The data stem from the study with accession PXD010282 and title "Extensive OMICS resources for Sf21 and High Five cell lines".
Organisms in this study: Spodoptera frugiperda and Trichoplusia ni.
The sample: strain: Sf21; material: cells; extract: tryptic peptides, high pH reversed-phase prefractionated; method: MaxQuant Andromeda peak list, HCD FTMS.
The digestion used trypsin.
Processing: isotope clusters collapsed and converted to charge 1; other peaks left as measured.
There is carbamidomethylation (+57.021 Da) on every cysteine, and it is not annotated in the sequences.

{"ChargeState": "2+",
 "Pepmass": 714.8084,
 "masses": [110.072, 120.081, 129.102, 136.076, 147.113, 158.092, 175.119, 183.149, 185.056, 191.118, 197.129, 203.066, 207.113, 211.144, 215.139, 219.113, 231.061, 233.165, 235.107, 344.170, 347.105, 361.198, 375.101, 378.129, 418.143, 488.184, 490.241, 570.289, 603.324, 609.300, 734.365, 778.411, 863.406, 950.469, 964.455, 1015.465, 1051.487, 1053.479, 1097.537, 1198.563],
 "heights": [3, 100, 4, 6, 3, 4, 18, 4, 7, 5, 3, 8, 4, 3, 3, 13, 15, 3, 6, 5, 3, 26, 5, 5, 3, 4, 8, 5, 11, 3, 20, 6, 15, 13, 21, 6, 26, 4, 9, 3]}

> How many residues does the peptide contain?
11 amino acid residues.

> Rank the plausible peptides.
DDFSTEMLEWR - high

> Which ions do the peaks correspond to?
m/z 120.081: immonium F
m/z 158.092: y(1)-17
m/z 175.119: y(1)
m/z 203.066: a(2)
m/z 207.113: int(FS-28)
m/z 231.061: b(2)
m/z 235.107: int(FS)
m/z 344.170: y(2)-17
m/z 361.198: y(2)
m/z 378.129: b(3)
m/z 490.241: y(3)
m/z 603.324: y(4)
m/z 734.365: y(5)
m/z 863.406: y(6)
m/z 964.455: y(7)
m/z 1051.487: y(8)
m/z 1198.563: y(9)

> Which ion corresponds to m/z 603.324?
m/z 603.324 corresponds to y(4), i.e. the last 4 residues (LEWR), charge 1+.

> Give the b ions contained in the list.
b2 and b3.